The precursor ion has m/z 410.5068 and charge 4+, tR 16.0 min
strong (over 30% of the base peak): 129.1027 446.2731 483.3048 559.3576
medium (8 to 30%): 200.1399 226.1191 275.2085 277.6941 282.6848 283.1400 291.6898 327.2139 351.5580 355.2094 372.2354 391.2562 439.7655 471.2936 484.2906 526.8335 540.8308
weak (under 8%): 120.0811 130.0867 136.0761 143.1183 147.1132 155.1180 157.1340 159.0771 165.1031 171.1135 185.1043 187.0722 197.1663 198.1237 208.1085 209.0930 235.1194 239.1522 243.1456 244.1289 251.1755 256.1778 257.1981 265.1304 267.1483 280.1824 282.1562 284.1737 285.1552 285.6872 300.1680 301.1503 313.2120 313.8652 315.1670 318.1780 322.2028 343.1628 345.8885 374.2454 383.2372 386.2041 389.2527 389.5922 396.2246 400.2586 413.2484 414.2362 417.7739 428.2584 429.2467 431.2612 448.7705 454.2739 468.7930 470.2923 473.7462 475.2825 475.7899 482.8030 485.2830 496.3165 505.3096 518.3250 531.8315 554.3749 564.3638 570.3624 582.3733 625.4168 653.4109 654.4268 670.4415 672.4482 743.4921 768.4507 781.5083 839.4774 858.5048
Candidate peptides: {"(fo)-RVAKVAKDAILGNKK": 0.80}
Fragment annotation: 147.1132 = y1+ +K | 275.2085 = y2+ +K | 389.2527 = y3+ +N | 446.2731 = y4+ +G | 559.3576 = y5+ +L | 280.1824 = y5++ | 672.4482 = y6+ +I | 858.5048 = y8+ +DA | 185.1043 = b1+ +(fo)-R | 284.1737 = b2+ +V | 355.2094 = b3+ +A | 483.3048 = b4+ +K | 582.3733 = b5+ +V | 291.6898 = b5++ | 653.4109 = b6+ +A | 781.5083 = b7+ +K | 391.2562 = b7++ | 448.7705 = b8++ +D | 484.2906 = b9++ +A | 540.8308 = b10++ +I | 129.1027 = y1-H2O+ | 130.0867 = y1-NH3+ | 257.1981 = y2-H2O+ | 429.2467 = y4-NH3+ | 267.1483 = b2-NH3+ | 564.3638 = b5-H2O+ | 282.6848 = b5-H2O++ | 439.7655 = b8-H2O++ | 475.2825 = b9-H2O++ | 531.8315 = b10-H2O++ | 256.1778 = a2+ | 554.3749 = a5+ | 625.4168 = a6+ | 143.1183 = internal VA-CO | 159.0771 = internal DA-CO | 171.1135 = internal VA | 187.0722 = internal DA | 200.1399 = internal AK | 243.1456 = internal NK | 244.1289 = internal KD | 285.1552 = internal LGN | 300.1680 = internal GNK | 315.1670 = internal AKD | 386.2041 = internal AKDA | 413.2484 = internal LGNK | 414.2362 = internal VAKD

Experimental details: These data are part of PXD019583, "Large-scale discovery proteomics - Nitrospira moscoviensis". organism=Nitrospira moscoviensis. Conditions of this sample: strain: M-1; genome: NZ_CP011801.1; material: cells; medium: NOB mineral salts medium with nitrite; setting: membrane bioreactor, steady state; extract: membrane protein fraction (DDM solubilised). The proteins had been digested by chymotrypsin. Instrument used: Q Exactive.